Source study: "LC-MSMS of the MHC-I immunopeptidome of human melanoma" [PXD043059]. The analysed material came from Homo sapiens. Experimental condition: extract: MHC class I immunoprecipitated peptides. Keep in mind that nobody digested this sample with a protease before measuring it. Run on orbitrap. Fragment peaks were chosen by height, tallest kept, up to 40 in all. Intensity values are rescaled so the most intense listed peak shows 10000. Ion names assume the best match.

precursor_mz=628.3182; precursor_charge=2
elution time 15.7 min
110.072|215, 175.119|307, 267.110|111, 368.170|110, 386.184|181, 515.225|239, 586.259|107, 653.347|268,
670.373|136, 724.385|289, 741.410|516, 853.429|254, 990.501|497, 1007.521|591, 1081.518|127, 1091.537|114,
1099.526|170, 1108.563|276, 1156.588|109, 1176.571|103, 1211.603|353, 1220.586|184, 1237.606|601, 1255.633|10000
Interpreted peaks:
- y1 +R, 175.119
- y5, 670.373
- y6 +A, 741.410
- y8 +HE, 1007.521
- y9 +T, 1108.563
- b3 +FTH, 386.184
- b4 +E, 515.225
- b5 +A, 586.259
- b9, 1081.518
- y5-NH3, 653.347
- y6-NH3, 724.385
- y7-NH3, 853.429
- y8-NH3, 990.501
- y9-NH3, 1091.537
- b3-H2O, 368.170
- precursor, 1255.633
- H immonium, 110.072
Best candidate: FTHEAPNQRR, very high, 99%
Molecular formula: C53H82N20O16 | Calculated monoisotopic mass: 1254.6218 Da | Explained intensity: 90% | Bonds covered: 6 of 9 | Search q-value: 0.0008 | Protein's organism: Homo sapiens | Precursor neutral mass: 1254.622 Da